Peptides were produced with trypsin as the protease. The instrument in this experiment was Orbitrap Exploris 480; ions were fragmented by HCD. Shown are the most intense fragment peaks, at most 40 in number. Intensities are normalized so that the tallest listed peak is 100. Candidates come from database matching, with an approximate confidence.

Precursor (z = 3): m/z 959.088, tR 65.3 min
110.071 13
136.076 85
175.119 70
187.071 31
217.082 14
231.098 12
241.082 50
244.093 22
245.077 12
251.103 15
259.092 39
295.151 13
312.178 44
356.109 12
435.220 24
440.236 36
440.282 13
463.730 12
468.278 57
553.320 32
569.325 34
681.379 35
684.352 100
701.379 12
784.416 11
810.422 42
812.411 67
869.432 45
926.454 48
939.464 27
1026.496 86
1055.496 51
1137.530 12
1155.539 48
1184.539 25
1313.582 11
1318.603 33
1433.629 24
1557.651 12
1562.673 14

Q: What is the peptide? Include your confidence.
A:
1) [TMTpro]-YTDQGGEEEEDYESEEQLQHR, 99%

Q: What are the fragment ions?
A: y1 = 175.12 | y2 = 312.18 | y3 = 440.24 | y4 = 553.32 | y5 = 681.38 | y6 = 810.42 | y7 = 939.46 | y8 = 1026.50 | y9 = 1155.54 | y10 = 1318.60 | y11 = 1433.63 | y12 = 1562.67 | b1 = 468.28 | b2 = 569.33 | b3 = 684.35 | b4 = 812.41 | b5 = 869.43 | b6 = 926.45 | b7 = 1055.50 | b8 = 1184.54 | b9 = 1313.58 | b11 = 1557.65 | y2-NH3 = 295.15 | y9-H2O = 1137.53 | a1 = 440.28 | a4 = 784.42 | GE internal = 187.07 | TD internal = 217.08 | EE-CO internal = 231.10 | EE-H2O internal = 241.08 | DQ internal = 244.09 | ED internal = 245.08 | EE internal = 259.09 | imm(H) = 110.07 | imm(Y) = 136.08

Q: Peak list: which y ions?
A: y1, y2, y3, y4, y5, y6, y7, y8, y9, y10, y11 and y12.

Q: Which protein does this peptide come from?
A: Ubiquinone biosynthesis protein COQ9, mitochondrial (COQ9, O75208), residues 82 to 102.

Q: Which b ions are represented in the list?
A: b1, b2, b3, b4, b5, b6, b7, b8, b9 and b11.